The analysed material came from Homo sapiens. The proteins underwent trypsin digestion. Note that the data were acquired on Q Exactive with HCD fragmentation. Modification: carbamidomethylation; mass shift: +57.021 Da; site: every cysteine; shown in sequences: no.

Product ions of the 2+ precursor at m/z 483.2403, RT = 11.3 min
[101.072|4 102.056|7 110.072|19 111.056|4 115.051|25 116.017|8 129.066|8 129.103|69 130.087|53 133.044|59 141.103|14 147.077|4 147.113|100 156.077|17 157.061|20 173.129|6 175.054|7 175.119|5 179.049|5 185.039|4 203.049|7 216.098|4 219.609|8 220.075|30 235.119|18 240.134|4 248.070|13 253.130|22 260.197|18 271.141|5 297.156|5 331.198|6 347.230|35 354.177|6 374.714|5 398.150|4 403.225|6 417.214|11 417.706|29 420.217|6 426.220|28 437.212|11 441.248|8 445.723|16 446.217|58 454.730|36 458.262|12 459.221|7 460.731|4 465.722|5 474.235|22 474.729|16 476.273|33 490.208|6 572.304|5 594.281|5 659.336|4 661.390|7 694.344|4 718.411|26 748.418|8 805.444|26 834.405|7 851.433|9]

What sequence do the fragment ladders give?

Precursor record: m/z 483.2403 | charge 2+ | neutral mass 964.466 Da.

y ladder from the C-terminus, baseline water + proton = 19.018:
y1 147.113: +128.095 = K
y2 260.197: +113.084 = L/I
y3 347.230: +87.033 = S
y4 476.273: +129.043 = E
y? 718.411: +242.138 = perhaps E + L/I, or K + N (order unknown)
y? 805.444: +87.033 = S
Subtract the last y ion from the whole peptide (MH+): 160.03 = C(+57.02)

b-ion ladder, read starting at the N-terminus, from a single proton (1.007):
b2 248.070: +247.063 = perhaps C(+57.02) + S (order unknown)
b? 490.208: +242.138 = perhaps E + L/I, or K + N (order unknown)

So far the sequence reads CS<gap 242.138>ESLK, with masses in place of the unread parts. Any L could be I.

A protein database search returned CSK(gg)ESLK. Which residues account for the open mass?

242.138: K(gg), 242.138 by calculation
The peptide's calculated mass is 964.465 Da.

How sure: near certain
Marked peaks: 147.113 (y1); 260.197 (y2); 347.230 (y3); 476.273 (y4); 718.411 (y5); 805.444 (y6); 403.225 (y6(2+)); 248.070 (b2); 490.208 (b3); 129.103 (y1-H2O); 130.087 (y1-NH3); 458.262 (y4-H2O); 133.044 (a1); 220.075 (a2); 474.235 (precursor-H2O(2+)); 474.729 (precursor-NH3(2+)); 459.221 (int(SK(gg)E)); 572.304 (int(K(gg)ESL)); 102.056 (imm. E)